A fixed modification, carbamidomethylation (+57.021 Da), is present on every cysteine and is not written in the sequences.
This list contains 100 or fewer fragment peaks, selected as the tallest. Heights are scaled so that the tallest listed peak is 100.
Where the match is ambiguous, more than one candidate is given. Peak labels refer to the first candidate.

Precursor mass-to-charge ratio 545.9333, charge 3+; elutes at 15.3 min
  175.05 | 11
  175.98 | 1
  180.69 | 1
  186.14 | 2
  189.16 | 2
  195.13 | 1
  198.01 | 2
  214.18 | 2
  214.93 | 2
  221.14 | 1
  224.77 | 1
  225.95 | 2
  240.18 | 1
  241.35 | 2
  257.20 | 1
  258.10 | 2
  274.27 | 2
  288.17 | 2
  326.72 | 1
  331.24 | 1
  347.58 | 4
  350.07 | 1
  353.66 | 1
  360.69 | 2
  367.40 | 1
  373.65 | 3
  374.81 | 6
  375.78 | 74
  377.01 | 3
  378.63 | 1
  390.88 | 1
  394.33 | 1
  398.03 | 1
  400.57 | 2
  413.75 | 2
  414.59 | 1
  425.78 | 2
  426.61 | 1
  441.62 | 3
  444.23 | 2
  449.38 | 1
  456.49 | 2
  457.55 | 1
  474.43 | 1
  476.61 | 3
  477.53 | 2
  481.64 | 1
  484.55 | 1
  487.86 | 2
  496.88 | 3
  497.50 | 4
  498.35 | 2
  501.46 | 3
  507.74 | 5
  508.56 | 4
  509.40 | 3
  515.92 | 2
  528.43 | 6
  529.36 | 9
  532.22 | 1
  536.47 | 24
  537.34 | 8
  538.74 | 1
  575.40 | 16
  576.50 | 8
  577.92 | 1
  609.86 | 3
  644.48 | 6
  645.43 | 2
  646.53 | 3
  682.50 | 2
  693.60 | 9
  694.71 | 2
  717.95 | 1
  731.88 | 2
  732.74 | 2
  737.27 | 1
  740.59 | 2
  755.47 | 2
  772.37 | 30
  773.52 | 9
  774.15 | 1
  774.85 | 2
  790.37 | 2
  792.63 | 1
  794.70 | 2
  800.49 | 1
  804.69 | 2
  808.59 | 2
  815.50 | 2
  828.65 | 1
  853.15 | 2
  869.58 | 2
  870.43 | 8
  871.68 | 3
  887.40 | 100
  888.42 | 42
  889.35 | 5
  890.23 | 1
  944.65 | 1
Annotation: 175.05 is y1, 274.27 is y2, 536.47 is y4, 496.88 is y9(2+), 644.48 is b6, 772.37 is b8, 887.40 is b9, 444.23 is b9(2+), 537.34 is y4 M+1, 645.43 is b6 M+1, 773.52 is b8 M+1, 888.42 is b9 M+1
Sequence: DGGEREAGDGRYVVR, confident
Calculated mass: 1634.7761 Da | Precursor mass error: +1.2 ppm | Explained intensity: 46% | Bond coverage: 6 of 14 | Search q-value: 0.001 | Taxon: Streptomyces lividans | Neutral mass: 1634.778 Da | Order not shown by the fragments: D1-E6, A7-G8, G10-R11, Y12-V13

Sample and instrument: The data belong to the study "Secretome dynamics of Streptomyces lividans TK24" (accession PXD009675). The sample material stems from Streptomyces lividans TK24. Sample conditions: strain: TK24; material: culture supernatant (secretome); medium: minimal medium; time: late-log exponential phase; method: in-solution digestion. The peptides result from digestion with trypsin. The experiment used CID for fragmentation. Expect fragment mass errors of up to 0.5 m/z.